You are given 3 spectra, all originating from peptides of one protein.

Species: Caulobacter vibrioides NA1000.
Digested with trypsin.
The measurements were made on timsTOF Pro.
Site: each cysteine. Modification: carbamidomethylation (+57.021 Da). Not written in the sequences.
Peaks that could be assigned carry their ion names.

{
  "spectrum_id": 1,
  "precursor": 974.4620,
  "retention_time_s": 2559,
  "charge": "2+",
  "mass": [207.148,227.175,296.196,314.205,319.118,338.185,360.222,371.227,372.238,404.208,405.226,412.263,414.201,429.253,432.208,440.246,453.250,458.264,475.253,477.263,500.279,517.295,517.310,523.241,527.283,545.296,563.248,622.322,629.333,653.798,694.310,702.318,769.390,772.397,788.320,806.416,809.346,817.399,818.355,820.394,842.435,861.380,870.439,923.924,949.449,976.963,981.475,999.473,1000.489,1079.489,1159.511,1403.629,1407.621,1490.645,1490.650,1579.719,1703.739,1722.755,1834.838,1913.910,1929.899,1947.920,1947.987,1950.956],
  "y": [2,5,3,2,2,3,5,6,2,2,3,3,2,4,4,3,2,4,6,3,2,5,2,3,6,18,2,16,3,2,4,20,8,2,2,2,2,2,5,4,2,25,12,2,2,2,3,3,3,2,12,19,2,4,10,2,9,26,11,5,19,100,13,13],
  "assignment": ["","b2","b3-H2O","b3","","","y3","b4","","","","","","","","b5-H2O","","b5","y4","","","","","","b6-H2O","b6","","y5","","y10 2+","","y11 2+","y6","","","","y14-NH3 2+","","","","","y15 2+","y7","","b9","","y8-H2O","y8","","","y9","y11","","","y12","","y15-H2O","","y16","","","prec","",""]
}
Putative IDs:
#1 LISGSSPFCETFFDNVK	almost certain, 99%

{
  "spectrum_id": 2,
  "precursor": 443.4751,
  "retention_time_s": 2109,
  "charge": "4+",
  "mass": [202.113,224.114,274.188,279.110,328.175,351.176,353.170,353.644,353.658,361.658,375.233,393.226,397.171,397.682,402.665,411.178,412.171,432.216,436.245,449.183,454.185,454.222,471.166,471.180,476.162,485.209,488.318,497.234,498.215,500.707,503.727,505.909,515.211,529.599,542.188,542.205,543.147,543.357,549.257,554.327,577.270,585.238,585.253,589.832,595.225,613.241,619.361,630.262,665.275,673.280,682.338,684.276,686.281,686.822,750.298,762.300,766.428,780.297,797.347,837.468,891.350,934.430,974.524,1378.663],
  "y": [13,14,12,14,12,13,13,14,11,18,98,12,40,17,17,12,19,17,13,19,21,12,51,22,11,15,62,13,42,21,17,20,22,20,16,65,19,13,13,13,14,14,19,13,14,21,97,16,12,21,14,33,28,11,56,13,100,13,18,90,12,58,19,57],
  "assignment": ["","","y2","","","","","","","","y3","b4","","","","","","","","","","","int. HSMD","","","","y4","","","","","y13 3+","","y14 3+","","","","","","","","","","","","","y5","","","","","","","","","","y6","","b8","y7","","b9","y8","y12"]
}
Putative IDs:
#1 LAAHSMDAHAFMLTVR	almost certain, 99%

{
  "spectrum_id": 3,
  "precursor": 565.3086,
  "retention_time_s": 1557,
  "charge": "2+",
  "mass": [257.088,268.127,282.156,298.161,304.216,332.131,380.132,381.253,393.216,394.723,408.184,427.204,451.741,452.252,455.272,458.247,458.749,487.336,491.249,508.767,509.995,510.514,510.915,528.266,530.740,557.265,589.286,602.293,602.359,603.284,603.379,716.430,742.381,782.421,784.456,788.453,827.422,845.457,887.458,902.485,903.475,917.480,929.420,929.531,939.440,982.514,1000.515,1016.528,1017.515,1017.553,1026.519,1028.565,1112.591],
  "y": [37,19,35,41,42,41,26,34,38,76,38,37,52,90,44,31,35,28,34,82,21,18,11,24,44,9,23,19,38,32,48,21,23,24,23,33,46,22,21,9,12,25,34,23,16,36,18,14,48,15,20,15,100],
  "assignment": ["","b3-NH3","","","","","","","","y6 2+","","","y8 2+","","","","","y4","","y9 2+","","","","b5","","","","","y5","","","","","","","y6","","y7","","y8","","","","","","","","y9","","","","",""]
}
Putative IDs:
#1 LNGGWDIAKR	almost certain, 99%

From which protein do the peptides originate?
Acyl-CoA dehydrogenase (CCNA_02128, A0A0H3CB66).

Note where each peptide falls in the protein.
LISGSSPFCETFFDNVK (212-228), LNGGWDIAKR (238-247), LAAHSMDAHAFMLTVR (294-309).

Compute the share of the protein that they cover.
43 out of 401 residues (11%).